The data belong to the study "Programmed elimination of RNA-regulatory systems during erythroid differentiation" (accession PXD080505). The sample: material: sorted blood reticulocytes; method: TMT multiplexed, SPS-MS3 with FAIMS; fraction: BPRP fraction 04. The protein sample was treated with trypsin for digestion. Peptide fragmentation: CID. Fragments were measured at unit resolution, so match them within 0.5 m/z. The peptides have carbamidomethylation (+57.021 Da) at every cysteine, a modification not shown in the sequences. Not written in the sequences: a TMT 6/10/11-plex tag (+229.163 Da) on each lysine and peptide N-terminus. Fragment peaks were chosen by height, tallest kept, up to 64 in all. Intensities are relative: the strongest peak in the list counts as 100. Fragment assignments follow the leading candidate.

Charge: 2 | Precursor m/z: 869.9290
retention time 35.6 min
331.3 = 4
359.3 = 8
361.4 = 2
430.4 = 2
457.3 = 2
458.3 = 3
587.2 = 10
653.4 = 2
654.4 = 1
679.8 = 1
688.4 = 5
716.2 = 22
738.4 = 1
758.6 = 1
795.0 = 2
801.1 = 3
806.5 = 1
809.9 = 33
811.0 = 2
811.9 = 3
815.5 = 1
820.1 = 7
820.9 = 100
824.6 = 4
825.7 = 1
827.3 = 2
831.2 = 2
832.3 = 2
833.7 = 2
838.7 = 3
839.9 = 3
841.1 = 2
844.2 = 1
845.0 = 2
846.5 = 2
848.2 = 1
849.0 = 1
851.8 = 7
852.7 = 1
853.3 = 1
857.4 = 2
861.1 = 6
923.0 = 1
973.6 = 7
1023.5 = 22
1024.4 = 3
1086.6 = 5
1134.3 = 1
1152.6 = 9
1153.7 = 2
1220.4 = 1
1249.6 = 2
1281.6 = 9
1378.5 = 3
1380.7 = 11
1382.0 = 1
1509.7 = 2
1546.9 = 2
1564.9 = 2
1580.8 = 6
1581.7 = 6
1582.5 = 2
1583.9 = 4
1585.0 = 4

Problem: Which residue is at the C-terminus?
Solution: Arginine, i.e. R.

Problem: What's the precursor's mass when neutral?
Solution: Evaluating 2 × (m/z − 1.00728) gives 1737.843 Da.

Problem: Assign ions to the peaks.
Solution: y3 +SVR 361.4 | y5 +YE 653.4 | y8 +PCI 1023.5 | y9 +E 1152.6 | y10 +E 1281.6 | y11 +V 1380.7 | b1 +E 359.3 | b2 +V 458.3 | b3 +E 587.2 | b4 +E 716.2 | b6 +PC 973.6 | b7 +I 1086.6 | b8 +Y 1249.6 | b9 +E 1378.5 | b11-H2O 1546.9 | a1 331.3 | a4 688.4 | precursor-H2O^2 861.1 | y8 iso1 1024.4 | y9 iso1 1153.7

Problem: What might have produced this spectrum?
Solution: {"EVEEPCIYESVR": "confident"}

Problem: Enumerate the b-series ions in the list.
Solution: b1, b2, b3, b4, b6, b7, b8 and b9.

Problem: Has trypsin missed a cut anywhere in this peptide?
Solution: No site was missed.